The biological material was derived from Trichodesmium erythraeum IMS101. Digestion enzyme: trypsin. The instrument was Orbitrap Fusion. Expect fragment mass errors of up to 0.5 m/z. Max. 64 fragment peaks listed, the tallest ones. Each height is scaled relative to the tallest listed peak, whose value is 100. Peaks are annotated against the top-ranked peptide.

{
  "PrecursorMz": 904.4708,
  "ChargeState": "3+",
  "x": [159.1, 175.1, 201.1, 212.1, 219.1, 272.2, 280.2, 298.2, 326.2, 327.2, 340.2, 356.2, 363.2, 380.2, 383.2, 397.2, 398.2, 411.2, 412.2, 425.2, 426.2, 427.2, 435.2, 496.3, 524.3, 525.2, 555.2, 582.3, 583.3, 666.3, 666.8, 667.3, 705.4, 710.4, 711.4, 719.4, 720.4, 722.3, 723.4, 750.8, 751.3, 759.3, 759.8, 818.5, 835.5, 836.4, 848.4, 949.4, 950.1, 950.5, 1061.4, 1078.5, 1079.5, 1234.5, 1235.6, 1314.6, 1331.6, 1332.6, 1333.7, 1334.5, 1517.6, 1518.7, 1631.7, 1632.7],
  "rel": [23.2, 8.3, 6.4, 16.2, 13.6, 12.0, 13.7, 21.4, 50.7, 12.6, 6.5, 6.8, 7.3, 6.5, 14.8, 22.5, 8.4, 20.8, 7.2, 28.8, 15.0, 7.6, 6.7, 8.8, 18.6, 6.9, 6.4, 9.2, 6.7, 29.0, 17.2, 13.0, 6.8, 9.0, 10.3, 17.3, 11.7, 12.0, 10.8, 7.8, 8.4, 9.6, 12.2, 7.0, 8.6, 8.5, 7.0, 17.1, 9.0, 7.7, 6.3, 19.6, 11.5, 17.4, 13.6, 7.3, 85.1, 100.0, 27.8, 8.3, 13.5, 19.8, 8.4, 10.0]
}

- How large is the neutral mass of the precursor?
  The calculation (m/z − 1.00728) × 3 returns 2710.391 Da.

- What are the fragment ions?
  immonium W	159.1
y1	175.1
a2	219.1
y2	272.2
b3-18	326.2
y3	435.2
b5-17	555.2
y4	582.3
y11^2	666.3
y5	719.4
b7-17	751.3
y12^2	759.8
y6	848.4
y7	949.4
y8-17	1061.4
y8	1078.5
y8 iso1	1079.5
y10	1234.5
y10 iso1	1235.6
y11-17	1314.6
y11	1331.6
y12	1517.6

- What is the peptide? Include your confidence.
  1. FVPNNVPSLILWPGVETEHFYPR [confident]

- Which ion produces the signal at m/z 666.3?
  m/z: 666.3 | Ion: y11^2 | Description: the last 11 residues (PGVETEHFYPR), charge 2+